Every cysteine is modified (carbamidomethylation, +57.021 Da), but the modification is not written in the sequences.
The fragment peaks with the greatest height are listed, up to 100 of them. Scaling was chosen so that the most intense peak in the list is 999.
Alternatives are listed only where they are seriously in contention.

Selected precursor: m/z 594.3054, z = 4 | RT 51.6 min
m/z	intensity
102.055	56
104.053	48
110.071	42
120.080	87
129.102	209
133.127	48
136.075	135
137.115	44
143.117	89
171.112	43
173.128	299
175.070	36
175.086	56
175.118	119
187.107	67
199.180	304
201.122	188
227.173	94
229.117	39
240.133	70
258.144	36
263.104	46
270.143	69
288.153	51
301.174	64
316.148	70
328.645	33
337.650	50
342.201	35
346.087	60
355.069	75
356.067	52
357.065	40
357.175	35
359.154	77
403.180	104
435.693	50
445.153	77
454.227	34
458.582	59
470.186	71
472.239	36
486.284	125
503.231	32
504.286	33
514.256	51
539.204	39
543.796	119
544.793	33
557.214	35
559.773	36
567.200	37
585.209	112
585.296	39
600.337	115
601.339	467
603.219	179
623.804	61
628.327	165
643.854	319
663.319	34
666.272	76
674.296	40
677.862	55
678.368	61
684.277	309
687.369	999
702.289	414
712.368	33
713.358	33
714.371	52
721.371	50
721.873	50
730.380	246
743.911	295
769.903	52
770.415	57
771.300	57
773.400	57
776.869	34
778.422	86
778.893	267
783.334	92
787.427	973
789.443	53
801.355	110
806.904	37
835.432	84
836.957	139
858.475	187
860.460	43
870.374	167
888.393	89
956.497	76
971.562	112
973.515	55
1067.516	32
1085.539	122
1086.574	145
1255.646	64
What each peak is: 175.118 = y1, 504.286 = y4, 601.339 = y5, 301.174 = y5++, 730.380 = y6, 858.475 = y7, 971.562 = y8, 486.284 = y8++, 543.796 = y9++, 600.337 = y10++, 643.854 = y11++, 687.369 = y12++, 458.582 = y12+++, 743.911 = y13++, 787.427 = y14++, 836.957 = y15++, 258.144 = b2, 603.219 = b5, 702.289 = b6, 801.355 = b7, 888.393 = b8, 712.368 = y6-H2O, 713.358 = y6-NH3, 678.368 = y12-H2O++, 778.422 = y14-H2O++, 240.133 = b2-H2O, 470.186 = b4-H2O, 585.209 = b5-H2O, 684.277 = b6-H2O, 870.374 = b8-H2O, 435.693 = b8-H2O++, 102.055 = a1, 674.296 = a6, 173.128 = internal-SL-CO, 175.070 = internal-SS, 187.107 = internal-VS, 201.122 = internal-SL, 229.117 = internal-LD, 270.143 = internal-SLS-H2O, 288.153 = internal-SLS, 316.148 = internal-SLD, 342.201 = internal-LDL, 346.087 = internal-DDD, 359.154 = internal-KDD, 403.180 = internal-SSLD, 445.153 = internal-DDDV
Sequences that fit:
* EKDDDVVSLSSLDLKEPSNKR (confidence 99%)
Modified residues: none
Molecular formula: C99H168N28O39
Precursor error: -4.1 ppm
Cleavages seen: 15 of 20
Species: Homo sapiens
Stretches of unproven order: E1-K2, S18-K20

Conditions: The analysed material came from Homo sapiens. Recorded for this sample: extract: whole proteome; method: triplex SILAC (light/medium/heavy), basic reversed-phase fractionation, Q Exactive; silac mix: light lenalidomide 1 uM, medium lenalidomide 10 uM, heavy DMSO; fraction: 22. Protein cleavage by trypsin. The experiment used HCD for fragmentation.